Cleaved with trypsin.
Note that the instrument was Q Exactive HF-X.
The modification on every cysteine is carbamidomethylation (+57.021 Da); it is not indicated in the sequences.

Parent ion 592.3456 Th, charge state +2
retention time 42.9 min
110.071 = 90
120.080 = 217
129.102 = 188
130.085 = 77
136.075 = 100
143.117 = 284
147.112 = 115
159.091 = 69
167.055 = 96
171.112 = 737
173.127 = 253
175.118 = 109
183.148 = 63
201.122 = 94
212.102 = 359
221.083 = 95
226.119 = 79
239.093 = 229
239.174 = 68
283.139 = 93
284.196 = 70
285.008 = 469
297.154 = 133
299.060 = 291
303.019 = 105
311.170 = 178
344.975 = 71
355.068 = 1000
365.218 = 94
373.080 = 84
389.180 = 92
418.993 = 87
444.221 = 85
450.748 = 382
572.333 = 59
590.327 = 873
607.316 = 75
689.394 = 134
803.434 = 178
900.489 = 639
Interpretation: VALPNVPQAFK
ID confidence: 99%
Calculated mass: 1182.6761 Da | Precursor error: +0.5 ppm | Matched intensity: 58% | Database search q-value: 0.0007 | Order not shown by the fragments: V1-A2, P7-Q8, A9-F10
Peak identities:
110.071 = 90 (n/a)
120.080 = 217 (imm(F))
129.102 = 188 (y1-H2O)
130.085 = 77 (y1-NH3)
136.075 = 100 (n/a)
143.117 = 284 (a2)
147.112 = 115 (y1)
159.091 = 69 (n/a)
167.055 = 96 (n/a)
171.112 = 737 (b2)
173.127 = 253 (n/a)
175.118 = 109 (n/a)
183.148 = 63 (n/a)
201.122 = 94 (n/a)
212.102 = 359 (internal PN)
221.083 = 95 (n/a)
226.119 = 79 (internal PQ)
239.093 = 229 (n/a)
239.174 = 68 (n/a)
283.139 = 93 (n/a)
284.196 = 70 (b3)
285.008 = 469 (n/a)
297.154 = 133 (internal PQA)
299.060 = 291 (n/a)
303.019 = 105 (n/a)
311.170 = 178 (internal PNV)
344.975 = 71 (n/a)
355.068 = 1000 (n/a)
365.218 = 94 (y3)
373.080 = 84 (n/a)
389.180 = 92 (n/a)
418.993 = 87 (n/a)
444.221 = 85 (internal PQAF)
450.748 = 382 (y8++)
572.333 = 59 (n/a)
590.327 = 873 (y5)
607.316 = 75 (internal PNVPQA)
689.394 = 134 (y6)
803.434 = 178 (y7)
900.489 = 639 (y8)